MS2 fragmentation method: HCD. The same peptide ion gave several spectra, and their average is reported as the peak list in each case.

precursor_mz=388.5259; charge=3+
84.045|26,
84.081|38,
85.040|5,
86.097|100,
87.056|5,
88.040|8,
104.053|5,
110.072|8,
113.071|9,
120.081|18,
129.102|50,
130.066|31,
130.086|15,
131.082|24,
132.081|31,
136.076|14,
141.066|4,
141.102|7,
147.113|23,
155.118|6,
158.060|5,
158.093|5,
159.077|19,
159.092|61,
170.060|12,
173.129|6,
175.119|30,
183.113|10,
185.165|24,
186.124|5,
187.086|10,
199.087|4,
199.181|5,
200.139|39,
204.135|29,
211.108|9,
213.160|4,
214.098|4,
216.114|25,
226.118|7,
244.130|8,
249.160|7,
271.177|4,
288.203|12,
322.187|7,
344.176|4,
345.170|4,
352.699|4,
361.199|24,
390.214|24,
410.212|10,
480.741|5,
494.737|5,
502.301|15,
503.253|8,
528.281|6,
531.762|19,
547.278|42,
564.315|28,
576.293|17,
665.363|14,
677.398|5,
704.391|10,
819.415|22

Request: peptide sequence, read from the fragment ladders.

Precursor neutral mass is 1162.556 Da (m/z 388.5259, charge state 3+).

y series from the C-terminal end, starting value H2O + H+ (19.018):
y1 147.113: +128.095 = K
y2 204.135: +57.022 = G
y3 390.214: +186.079 = W
y4 576.293: +186.079 = W
y5 704.391: +128.098 = K
y6 819.415: +115.024 = D
The last y ion falls 344.15 short of MH+, which corresponds to unidentified residues

Partial sequence: {344.15}DKWWGK.

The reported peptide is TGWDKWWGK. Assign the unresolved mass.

TGW weighs 344.148, for the gap of 344.15.
The whole peptide comes to 1162.556 Da, against 1162.556 measured.

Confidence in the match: 0.99
Identified fragments:
84.08,immonium K-NH3
88.04,immonium D
129.10,y1-H2O+
130.09,y1-NH3+
131.08,a2+
141.07,b2-H2O+
147.11,y1+
159.08,b2+
159.09,immonium W
186.12,y2-H2O+
204.14,y2+
352.70,y5++
390.21,y3+
410.21,y6++
494.74,y7-NH3++
503.25,y7++
531.76,y8++
576.29,y4+
704.39,y5+
819.42,y6+